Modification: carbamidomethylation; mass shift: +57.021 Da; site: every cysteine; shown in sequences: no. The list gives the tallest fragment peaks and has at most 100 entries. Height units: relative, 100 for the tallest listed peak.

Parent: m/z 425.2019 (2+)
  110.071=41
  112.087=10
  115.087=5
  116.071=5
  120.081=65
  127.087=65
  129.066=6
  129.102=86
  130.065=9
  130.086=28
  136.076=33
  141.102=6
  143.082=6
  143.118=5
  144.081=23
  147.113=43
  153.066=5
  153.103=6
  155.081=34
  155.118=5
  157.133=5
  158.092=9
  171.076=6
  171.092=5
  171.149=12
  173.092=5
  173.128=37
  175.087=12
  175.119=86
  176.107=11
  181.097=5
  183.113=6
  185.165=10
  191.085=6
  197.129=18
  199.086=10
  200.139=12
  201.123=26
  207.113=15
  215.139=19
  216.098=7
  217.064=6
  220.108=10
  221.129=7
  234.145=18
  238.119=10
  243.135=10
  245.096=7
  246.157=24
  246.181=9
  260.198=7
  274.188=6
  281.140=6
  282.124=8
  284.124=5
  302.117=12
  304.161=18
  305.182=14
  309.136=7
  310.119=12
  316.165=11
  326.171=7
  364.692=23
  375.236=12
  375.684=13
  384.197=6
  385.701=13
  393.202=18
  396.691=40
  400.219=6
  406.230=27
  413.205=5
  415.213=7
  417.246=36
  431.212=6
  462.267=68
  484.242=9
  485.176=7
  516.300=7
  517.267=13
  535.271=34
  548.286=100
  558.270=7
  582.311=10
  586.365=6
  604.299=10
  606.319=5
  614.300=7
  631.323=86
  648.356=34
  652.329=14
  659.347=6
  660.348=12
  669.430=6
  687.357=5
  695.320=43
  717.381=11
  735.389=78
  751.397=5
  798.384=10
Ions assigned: 112.087 [immonium R-NH3] | 127.087 [a2] | 155.081 [b2] | 158.092 [y1-NH3] | 175.119 [y1] | 238.119 [b3-CH4SO] | 302.117 [b3] | 304.161 [y2] | 364.692 [y6-CH4SO²⁺] | 393.202 [prec-CH4SO²⁺] | 396.691 [y6²⁺] | 400.219 [y3-NH3] | 417.246 [y3] | 548.286 [y4] | 631.323 [y5-CH4SO] | 695.320 [y5]
Peptide call: GPM(+15.99)MLER [almost certain, 99%]
Modified residues: oxidation on M3
Mass error: +0.9 ppm
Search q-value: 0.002

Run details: The peptides come from proteins digested with trypsin. Instrument = Orbitrap Exploris 480; fragmentation = HCD.